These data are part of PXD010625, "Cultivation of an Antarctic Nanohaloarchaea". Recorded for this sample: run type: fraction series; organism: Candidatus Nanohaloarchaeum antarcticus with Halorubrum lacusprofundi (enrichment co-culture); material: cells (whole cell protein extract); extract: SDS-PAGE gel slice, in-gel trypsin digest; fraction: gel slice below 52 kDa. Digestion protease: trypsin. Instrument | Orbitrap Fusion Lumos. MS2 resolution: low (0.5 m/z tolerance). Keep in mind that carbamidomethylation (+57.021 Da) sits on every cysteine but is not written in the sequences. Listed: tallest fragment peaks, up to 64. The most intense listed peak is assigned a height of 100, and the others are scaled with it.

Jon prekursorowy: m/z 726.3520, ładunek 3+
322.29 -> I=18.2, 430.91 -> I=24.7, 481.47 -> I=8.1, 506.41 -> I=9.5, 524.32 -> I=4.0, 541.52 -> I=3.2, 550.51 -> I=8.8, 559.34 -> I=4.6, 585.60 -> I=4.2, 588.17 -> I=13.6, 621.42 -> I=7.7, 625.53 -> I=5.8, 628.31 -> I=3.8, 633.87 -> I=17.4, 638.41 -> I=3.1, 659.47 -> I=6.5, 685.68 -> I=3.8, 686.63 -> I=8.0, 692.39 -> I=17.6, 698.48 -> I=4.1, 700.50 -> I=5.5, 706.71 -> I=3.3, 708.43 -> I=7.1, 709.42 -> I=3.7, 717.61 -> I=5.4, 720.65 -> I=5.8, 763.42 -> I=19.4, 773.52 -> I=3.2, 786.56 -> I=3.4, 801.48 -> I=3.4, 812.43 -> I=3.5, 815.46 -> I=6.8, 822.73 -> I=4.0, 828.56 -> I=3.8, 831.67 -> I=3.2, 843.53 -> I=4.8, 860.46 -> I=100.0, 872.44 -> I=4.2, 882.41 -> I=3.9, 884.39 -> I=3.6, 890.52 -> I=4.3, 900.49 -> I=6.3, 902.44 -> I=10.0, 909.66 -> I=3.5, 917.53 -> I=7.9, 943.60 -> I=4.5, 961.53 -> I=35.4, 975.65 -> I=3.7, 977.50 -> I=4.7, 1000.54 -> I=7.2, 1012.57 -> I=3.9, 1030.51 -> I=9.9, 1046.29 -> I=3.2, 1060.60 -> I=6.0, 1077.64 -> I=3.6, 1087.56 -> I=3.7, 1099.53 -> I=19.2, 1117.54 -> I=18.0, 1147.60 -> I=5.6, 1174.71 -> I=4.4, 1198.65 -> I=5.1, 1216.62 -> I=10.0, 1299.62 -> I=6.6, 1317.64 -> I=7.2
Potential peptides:
  VKLDEDDSQSVTPAADVTMR, probability 0.99
Modifications: none
Mass error: +1.1 ppm
Backbone bonds with an ion: 12 of 19
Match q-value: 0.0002
Residues whose order the peaks leave open: V1-K2, L3-D6, V17-R20
Ion assignments: y(4) 506.41, y(5) 621.42, y(6) 692.39, y(7) 763.42, y(8) 860.46, y(8)++ 430.91, y(9) 961.53, y(9)++ 481.47, y(10) 1060.60, y(11) 1147.60, y(12)++ 638.41, y(18)++ 975.65, b(6) 700.50, b(7) 815.46, b(8) 902.44, b(9) 1030.51, b(10) 1117.54, b(10)++ 559.34, b(11) 1216.62, b(12) 1317.64, b(12)++ 659.47, y(9)-H2O 943.60, b(9)-H2O 1012.57, b(10)-H2O 1099.53, b(10)-H2O++ 550.51, b(11)-H2O 1198.65, b(12)-H2O 1299.62